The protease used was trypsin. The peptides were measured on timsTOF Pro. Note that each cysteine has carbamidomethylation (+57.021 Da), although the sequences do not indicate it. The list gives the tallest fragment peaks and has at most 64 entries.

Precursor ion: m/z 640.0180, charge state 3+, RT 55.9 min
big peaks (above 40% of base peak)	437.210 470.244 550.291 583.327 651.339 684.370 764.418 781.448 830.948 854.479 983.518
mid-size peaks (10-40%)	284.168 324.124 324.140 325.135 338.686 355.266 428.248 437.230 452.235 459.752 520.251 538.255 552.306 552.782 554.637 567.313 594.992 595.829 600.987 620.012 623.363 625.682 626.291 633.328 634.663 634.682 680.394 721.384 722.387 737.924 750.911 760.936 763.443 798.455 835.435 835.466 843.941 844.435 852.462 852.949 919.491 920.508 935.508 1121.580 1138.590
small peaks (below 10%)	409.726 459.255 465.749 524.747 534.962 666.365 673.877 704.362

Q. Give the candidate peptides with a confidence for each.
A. TLGEHIIK(carb)EGLTLWHK (strong)

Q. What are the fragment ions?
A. 284.17 (y2), 324.12 (int(GEH)), 324.14 (int(WH)), 437.21 (int(LGEH)), 452.24 (y3-H2O), 459.26 (b8-H2O²⁺), 459.75 (b8-NH3²⁺), 470.24 (y3), 520.25 (b5-H2O), 538.26 (b5), 552.78 (b10-NH3²⁺), 583.33 (y4), 633.33 (b6-H2O), 651.34 (b6), 666.37 (y5-H2O), 684.37 (y5), 750.91 (y12-NH3²⁺), 764.42 (b7), 843.94 (y14-NH3²⁺), 844.44 (y14-NH3²⁺ 13C), 852.46 (y14²⁺), 854.48 (y7), 935.51 (b8), 983.52 (y8), 1121.58 (b10)

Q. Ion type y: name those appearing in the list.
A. y2, y3, y4, y5, y7, y8 and y14.